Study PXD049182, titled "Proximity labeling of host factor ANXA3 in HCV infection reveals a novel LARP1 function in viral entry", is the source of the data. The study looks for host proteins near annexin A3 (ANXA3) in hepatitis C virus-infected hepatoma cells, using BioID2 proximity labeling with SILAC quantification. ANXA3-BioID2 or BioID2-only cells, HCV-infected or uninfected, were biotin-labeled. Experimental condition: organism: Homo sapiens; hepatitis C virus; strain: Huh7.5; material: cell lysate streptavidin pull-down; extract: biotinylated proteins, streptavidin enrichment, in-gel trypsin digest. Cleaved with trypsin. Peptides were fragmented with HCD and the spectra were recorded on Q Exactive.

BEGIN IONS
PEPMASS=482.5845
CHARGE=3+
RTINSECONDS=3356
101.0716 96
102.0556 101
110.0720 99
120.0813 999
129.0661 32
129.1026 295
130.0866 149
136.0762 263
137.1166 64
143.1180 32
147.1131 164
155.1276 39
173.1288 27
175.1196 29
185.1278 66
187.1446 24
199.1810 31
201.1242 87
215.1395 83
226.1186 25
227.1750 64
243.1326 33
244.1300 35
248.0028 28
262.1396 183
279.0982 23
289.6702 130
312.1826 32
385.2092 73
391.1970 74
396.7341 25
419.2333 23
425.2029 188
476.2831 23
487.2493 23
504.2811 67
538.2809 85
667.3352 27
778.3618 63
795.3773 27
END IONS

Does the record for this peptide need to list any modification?
No modification to report.

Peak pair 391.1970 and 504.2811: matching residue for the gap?
Taking the difference yields 113.0841, in agreement with leucine or isoleucine (L/I), residue mass 113.0841.

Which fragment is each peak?
  147.1131 y1 +K
  262.1396 y2 +D
  425.2029 y3 +Y
  538.2809 y4 +I
  667.3352 y5 +E
  795.3773 y6 +Q
  391.1970 b3 +FKD
  504.2811 b4 +I
  129.1026 y1-18
  130.0866 y1-17
  244.1300 y2-18
  778.3618 y6-17
  487.2493 b4-17
  476.2831 a4
  215.1395 internal EI-28
  243.1326 internal EI
  279.0982 internal YD
  101.0716 imm. Q
  102.0556 imm. E
  120.0813 imm. F
  136.0762 imm. Y

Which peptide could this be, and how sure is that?
FKDIFQEIYDK (confidence 99%)

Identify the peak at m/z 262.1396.
The signal at m/z 262.1396 corresponds to y2, namely the last 2 residues (DK), charge 1+.

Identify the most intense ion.
m/z 120.0813 is assigned as imm. F, that is, the immonium ion of phenylalanine.

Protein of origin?
Isocitrate dehydrogenase [NADP] cytoplasmic (IDH1, O75874, Homo sapiens), residues 223 to 233.